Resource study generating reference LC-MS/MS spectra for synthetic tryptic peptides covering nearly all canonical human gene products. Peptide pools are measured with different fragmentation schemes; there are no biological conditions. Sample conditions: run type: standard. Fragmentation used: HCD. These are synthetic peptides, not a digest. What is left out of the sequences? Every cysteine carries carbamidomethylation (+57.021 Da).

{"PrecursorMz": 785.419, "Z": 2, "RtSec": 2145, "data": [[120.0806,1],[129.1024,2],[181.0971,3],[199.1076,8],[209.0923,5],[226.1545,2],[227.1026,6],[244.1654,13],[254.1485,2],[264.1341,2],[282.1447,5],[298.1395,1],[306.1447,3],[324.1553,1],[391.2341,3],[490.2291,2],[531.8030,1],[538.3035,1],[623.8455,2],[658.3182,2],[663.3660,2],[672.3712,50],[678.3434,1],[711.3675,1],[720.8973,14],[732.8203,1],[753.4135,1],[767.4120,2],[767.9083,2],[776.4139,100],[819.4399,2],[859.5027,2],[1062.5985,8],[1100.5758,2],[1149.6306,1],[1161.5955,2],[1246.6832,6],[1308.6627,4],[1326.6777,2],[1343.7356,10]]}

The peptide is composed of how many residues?
14 residues.

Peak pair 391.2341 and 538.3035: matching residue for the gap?
The difference is 147.0694, which corresponds to phenylalanine (F), residue mass 147.0684.

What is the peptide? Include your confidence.
#1 EPPPSPAEVKFFPK | secure

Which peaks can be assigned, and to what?
776.4139 precursor-H2O^2+
672.3712 y12^2+
720.8973 y13^2+
244.1654 y2
1343.7356 y12
1062.5985 y9
199.1076 a2
1246.6832 y11
227.1026 b2
209.0923 b2-H2O
282.1447 internal-PPS
1308.6627 b12-H2O
306.1447 b3-H2O
391.2341 y3
1161.5955 b11-H2O
1326.6777 b12
663.3660 y12-H2O^2+
129.1024 y1-H2O
490.2291 b5-H2O
226.1545 y2-H2O
658.3182 b7-H2O
264.1341 internal-PPS-H2O
623.8455 y11^2+
538.3035 y4
1149.6306 y10
531.8030 y9^2+
120.0806 immonium F
324.1553 b3
298.1395 internal-PAE

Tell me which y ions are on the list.
y2, y3, y4, y9, y10, y11, y12 and y13.

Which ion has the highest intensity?
For m/z 776.4139, the assignment is precursor-H2O^2+: the whole peptide after loss of water.

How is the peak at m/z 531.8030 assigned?
The annotation at m/z 531.8030 is y9^2+, which stands for the last 9 residues (PAEVKFFPK), charge 2+.